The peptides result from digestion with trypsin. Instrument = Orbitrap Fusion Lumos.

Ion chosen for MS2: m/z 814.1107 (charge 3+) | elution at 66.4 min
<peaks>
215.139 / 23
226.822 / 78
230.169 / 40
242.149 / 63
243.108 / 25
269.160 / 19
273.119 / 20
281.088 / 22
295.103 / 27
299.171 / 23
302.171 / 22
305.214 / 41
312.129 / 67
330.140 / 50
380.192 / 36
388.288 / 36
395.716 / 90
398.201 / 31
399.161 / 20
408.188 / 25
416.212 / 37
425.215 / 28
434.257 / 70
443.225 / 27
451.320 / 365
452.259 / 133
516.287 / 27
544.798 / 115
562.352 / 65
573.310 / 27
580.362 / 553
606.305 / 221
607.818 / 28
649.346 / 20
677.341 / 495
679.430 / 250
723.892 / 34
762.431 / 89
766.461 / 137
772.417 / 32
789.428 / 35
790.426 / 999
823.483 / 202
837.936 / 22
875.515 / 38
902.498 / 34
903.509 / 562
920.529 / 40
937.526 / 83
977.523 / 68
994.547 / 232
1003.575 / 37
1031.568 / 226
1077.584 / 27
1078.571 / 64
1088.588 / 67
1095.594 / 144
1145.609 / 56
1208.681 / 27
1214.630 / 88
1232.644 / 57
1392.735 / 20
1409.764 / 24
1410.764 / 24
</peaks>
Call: (tmtpro)-EGDALLQGGSLTGNGSVEK(tmtpro) (0.99)
Modified residues: a TMTpro tag on the N-terminus and a TMTpro tag on K19; Monoisotopic mass: 2439.3102 Da; Bonds covered: 17 of 18; Observed mass: 2439.310 Da
Fragment annotation:
<peaks>
215.139 / 23 int LT
226.822 / 78 ?
230.169 / 40 ?
242.149 / 63 int LQ
243.108 / 25 int QGG
269.160 / 19 ?
273.119 / 20 int TGN
281.088 / 22 ?
295.103 / 27 ?
299.171 / 23 int LQG
302.171 / 22 int SLT
305.214 / 41 whole tag
312.129 / 67 ?
330.140 / 50 int QGGS
380.192 / 36 ?
388.288 / 36 ?
395.716 / 90 ?
398.201 / 31 ?
399.161 / 20 ?
408.188 / 25 ?
416.212 / 37 ?
425.215 / 28 ?
434.257 / 70 b(1)
443.225 / 27 ?
451.320 / 365 y(1)
452.259 / 133 ?
516.287 / 27 ?
544.798 / 115 ?
562.352 / 65 y(2)-H2O
573.310 / 27 ?
580.362 / 553 y(2)
606.305 / 221 b(3)
607.818 / 28 ?
649.346 / 20 a(4)
677.341 / 495 b(4)
679.430 / 250 y(3)
723.892 / 34 ?
762.431 / 89 a(5)
766.461 / 137 y(4)
772.417 / 32 b(5)-H2O
789.428 / 35 ?
790.426 / 999 b(5)
823.483 / 202 y(5)
837.936 / 22 ?
875.515 / 38 a(6)
902.498 / 34 ?
903.509 / 562 b(6)
920.529 / 40 ?
937.526 / 83 y(6)
977.523 / 68 y(7)-NH3
994.547 / 232 y(7)
1003.575 / 37 a(7)
1031.568 / 226 b(7)
1077.584 / 27 y(8)-H2O
1078.571 / 64 y(8)-NH3
1088.588 / 67 b(8)
1095.594 / 144 y(8)
1145.609 / 56 b(9)
1208.681 / 27 y(9)
1214.630 / 88 b(10)-H2O
1232.644 / 57 b(10)
1392.735 / 20 y(12)-NH3
1409.764 / 24 y(12)
1410.764 / 24 y(12) 13C
</peaks>